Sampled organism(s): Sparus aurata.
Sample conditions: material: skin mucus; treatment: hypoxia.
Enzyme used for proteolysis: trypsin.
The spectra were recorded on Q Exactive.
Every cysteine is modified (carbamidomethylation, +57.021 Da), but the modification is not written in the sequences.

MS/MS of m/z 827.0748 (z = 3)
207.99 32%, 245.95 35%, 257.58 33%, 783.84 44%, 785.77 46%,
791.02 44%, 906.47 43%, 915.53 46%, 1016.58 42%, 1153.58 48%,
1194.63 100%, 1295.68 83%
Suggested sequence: NFYNEHEELSSLTGTQVLELR
Posterior probability: 60%
Precursor neutral mass: 2478.203 Da
Peak identities:
ion	m/z
y8	915.53
y9	1016.58
y16++	906.47